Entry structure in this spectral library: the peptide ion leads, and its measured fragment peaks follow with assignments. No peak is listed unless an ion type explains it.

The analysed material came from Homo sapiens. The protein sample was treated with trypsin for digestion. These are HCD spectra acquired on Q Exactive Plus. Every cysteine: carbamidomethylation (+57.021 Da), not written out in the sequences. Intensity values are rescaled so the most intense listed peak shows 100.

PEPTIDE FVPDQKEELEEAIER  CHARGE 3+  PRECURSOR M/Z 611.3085
120.081 (I=99) "immonium F"
175.119 (I=21) "y1"
213.087 (I=11) "int(PD)"
219.150 (I=95) "a2"
247.144 (I=25) "b2"
488.280 (I=22) "y4"
529.262 (I=63) "y13³⁺"
617.321 (I=31) "y5"
678.841 (I=17) "y11-NH3²⁺"
679.342 (I=24) "y11-NH3²⁺ isotope"
687.350 (I=22) "y11²⁺"
727.328 (I=15) "int(PDQKEE)"
744.859 (I=16) "y12²⁺"
746.370 (I=29) "y6"
784.394 (I=13) "y13-H2O²⁺"
793.386 (I=87) "y13²⁺"
793.891 (I=100) "y13²⁺ isotope"
859.464 (I=12) "y7"
988.501 (I=22) "y8"
1117.525 (I=20) "y9"
Probability: 99%

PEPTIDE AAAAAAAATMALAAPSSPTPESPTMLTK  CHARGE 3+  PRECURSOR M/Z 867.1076
143.082 (I=15) "b2"
167.081 (I=13) "int(PS-H2O)"
169.098 (I=17) "int(AP)"
171.113 (I=10) "int(PT-CO)"
185.092 (I=12) "int(PS)"
199.108 (I=12) "int(PT)"
214.119 (I=32) "b3"
240.135 (I=11) "int(AAP)"
254.115 (I=26) "int(PSS-H2O)"
272.123 (I=12) "int(PSS)"
285.155 (I=32) "b4"
356.193 (I=34) "b5"
427.231 (I=37) "b6"
498.265 (I=25) "b7"
502.263 (I=41) "y9²⁺"
569.304 (I=15) "b8"
601.308 (I=23) "y11²⁺"
635.825 (I=15) "y12-H2O²⁺"
644.825 (I=15) "y12²⁺"
652.343 (I=16) "b9-H2O"
690.382 (I=21) "y6"
727.870 (I=12) "y14-H2O²⁺"
736.869 (I=75) "y14²⁺"
772.399 (I=32) "y15²⁺"
777.421 (I=22) "y7"
783.381 (I=17) "b10-H2O"
801.389 (I=17) "b10"
854.414 (I=10) "b11-H2O"
872.429 (I=27) "b11"
967.504 (I=9) "b12-H2O"
985.527 (I=24) "b12"
1003.512 (I=88) "y9"
1056.539 (I=15) "b13"
1201.614 (I=83) "y11"
1288.651 (I=22) "y12"
1375.673 (I=12) "y13"
1454.734 (I=13) "y14-H2O"
1472.728 (I=100) "y14"
1543.771 (I=17) "y15"
1614.809 (I=11) "y16"
Probability: 99%

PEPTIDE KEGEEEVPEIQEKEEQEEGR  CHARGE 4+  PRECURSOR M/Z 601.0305
175.119 (I=13) "y1"
199.106 (I=8) "int(PE-CO)"
227.101 (I=27) "int(PE)"
258.109 (I=7) "int(QE)"
340.184 (I=9) "int(PEI)"
361.180 (I=6) "y3"
426.206 (I=6) "b4-H2O"
490.220 (I=6) "y4"
534.254 (I=65) "y13³⁺"
567.252 (I=7) "y9²⁺"
573.243 (I=14) "b5"
618.285 (I=7) "y5"
622.276 (I=16) "y10-H2O²⁺"
622.768 (I=16) "y10-NH3²⁺"
631.280 (I=15) "y10²⁺"
684.271 (I=6) "b6-H2O"
687.830 (I=34) "y11²⁺"
702.292 (I=63) "b6"
747.336 (I=9) "y6"
752.348 (I=16) "y12²⁺"
783.350 (I=14) "b7-H2O"
792.358 (I=7) "y13-NH3²⁺"
800.876 (I=77) "y13²⁺"
801.371 (I=100) "b7"
876.359 (I=16) "y7"
1004.446 (I=11) "y8"
1027.441 (I=8) "b9"
1133.485 (I=9) "y9"
1261.557 (I=8) "y10"
Probability: 99%

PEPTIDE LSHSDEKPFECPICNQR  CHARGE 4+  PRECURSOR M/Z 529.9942
110.072 (I=18) "immonium H"
133.043 (I=18) "immonium C(cam)"
175.119 (I=27) "y1"
286.147 (I=9) "y2-NH3"
371.178 (I=14) "int(CPI)"
399.211 (I=14) "y3-H2O"
417.223 (I=18) "y3"
521.255 (I=17) "b9²⁺"
560.221 (I=11) "y4-NH3"
577.250 (I=100) "y4"
585.777 (I=17) "b10²⁺"
656.786 (I=10) "b11-H2O²⁺"
665.789 (I=53) "b11²⁺"
669.290 (I=8) "b6"
673.298 (I=9) "y5-NH3"
690.344 (I=10) "y5"
787.378 (I=9) "y6"
Probability: 99%

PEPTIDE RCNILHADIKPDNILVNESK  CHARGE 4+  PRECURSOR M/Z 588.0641
110.071 (I=62) "immonium H"
129.102 (I=70) "y1-H2O"
130.086 (I=12) "y1-NH3"
147.112 (I=19) "y1"
234.145 (I=56) "y2"
397.709 (I=46) "b6²⁺"
431.181 (I=21) "b3"
433.220 (I=16) "b7²⁺"
477.228 (I=34) "y4"
478.582 (I=30) "b12³⁺"
490.741 (I=72) "b8²⁺"
516.271 (I=13) "y9²⁺"
516.596 (I=14) "b13³⁺"
544.266 (I=44) "b4"
547.281 (I=27) "b9²⁺"
554.290 (I=24) "b14³⁺"
564.794 (I=12) "y10²⁺"
564.969 (I=22) "y15³⁺"
565.304 (I=28) "y15³⁺ isotope"
576.298 (I=72) "y5"
583.809 (I=16) "precursor-NH3⁴⁺"
584.062 (I=24) "precursor-NH3⁴⁺ isotope"
591.985 (I=17) "b15³⁺"
629.350 (I=16) "a5"
657.351 (I=89) "b5"
685.388 (I=13) "y12²⁺"
689.383 (I=100) "y6"
717.363 (I=23) "b12²⁺"
765.876 (I=19) "b13-NH3²⁺"
766.380 (I=22) "b13-NH3²⁺ isotope"
774.394 (I=24) "b13²⁺"
778.417 (I=22) "y14²⁺"
778.921 (I=24) "y14²⁺ isotope"
830.926 (I=16) "b14²⁺"
846.947 (I=21) "y15²⁺"
916.507 (I=17) "y8"
980.475 (I=13) "b8"
1128.585 (I=26) "y10"
Probability: 99%